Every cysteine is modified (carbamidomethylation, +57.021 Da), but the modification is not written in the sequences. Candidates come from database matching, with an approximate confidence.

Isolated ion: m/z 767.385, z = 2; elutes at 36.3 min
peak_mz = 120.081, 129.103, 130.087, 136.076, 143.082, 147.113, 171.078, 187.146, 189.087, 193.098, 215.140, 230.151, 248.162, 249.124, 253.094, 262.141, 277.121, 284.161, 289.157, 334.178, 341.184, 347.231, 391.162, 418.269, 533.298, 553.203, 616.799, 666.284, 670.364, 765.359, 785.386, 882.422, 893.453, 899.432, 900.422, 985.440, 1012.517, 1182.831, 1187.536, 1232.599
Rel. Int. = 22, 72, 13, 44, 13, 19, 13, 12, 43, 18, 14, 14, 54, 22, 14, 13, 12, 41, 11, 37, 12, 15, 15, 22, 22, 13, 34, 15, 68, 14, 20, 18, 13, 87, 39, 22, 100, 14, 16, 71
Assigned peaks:
  147.113 y1+
  248.162 y2+
  347.231 y3+
  418.269 y4+
  533.298 y5+
  670.364 y6+
  785.386 y7+
  899.432 y8+
  1012.517 y9+
  1232.599 y11+
  616.799 y11++
  189.087 b2+
  1187.536 b11+
  129.103 y1-H2O+
  130.087 y1-NH3+
  230.151 y2-H2O+
  171.078 b2-H2O+
  284.161 b3-H2O+
  341.184 b4-H2O+
  187.146 int. TI-CO
  215.140 int. TI
  253.094 int. DH
  334.178 int. IGY
  136.076 imm(Y)
Best match: STIGYLNDHDAVTK
Estimated probability: 99%
Share of listed intensity explained: 76% | From protein: Transcription factor SOX-5 (SOX5, P35711) | Observed mass: 1532.755 Da | Residues whose order the peaks leave open: S1-T2, G4-Y5

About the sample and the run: Source species: Homo sapiens. Fragmentation type: HCD.